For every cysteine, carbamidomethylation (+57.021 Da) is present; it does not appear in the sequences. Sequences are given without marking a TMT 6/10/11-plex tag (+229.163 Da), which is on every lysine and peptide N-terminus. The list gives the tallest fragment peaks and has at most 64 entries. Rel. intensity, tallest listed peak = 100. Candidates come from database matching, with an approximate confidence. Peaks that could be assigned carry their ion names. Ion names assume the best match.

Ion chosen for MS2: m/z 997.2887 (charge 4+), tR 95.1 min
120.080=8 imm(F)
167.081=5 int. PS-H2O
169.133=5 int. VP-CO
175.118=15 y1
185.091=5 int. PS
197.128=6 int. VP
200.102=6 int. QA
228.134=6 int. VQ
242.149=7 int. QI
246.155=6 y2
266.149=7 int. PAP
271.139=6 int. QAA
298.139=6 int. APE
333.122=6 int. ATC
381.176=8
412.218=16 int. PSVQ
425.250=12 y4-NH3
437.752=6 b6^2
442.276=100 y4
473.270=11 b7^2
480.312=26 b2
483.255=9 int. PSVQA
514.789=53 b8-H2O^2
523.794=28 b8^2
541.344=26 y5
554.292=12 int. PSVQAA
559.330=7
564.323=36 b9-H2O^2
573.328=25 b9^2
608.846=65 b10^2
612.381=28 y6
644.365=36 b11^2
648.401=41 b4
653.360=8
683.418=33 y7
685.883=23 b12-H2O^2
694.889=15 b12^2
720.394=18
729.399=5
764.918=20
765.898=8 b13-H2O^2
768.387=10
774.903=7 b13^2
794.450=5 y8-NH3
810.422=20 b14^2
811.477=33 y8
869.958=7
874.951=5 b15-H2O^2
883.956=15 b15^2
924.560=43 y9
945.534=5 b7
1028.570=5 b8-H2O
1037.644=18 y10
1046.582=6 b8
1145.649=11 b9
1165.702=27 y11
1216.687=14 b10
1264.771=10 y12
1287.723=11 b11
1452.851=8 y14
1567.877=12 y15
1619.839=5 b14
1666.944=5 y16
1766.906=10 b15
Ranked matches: {"LHPAPEATVAATCAFPSVQAAVDSTVQILQAAVPVAR": "99%"}
PTMs: only the fixed ones | Elemental formula: C174[13C]4H290N47[15N]O53S | Calculated mass: 3985.1298 Da | Error: -1.0 ppm | Share of listed intensity explained: 92% | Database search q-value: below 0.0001 | Species: Mus musculus | Measured neutral mass: 3985.126 Da | Residues the ladder does not order: L1-H2, P3-A4, P5-E6, P16-A21, S24-T25, P34-V35

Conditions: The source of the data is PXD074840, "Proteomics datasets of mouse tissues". organism=Mus musculus. The sample: strain: C57BL/6N; sex: male and female mixed in TMT set. The proteins were cleaved with trypsin. MS/MS on Orbitrap Exploris 240, fragmentation by HCD.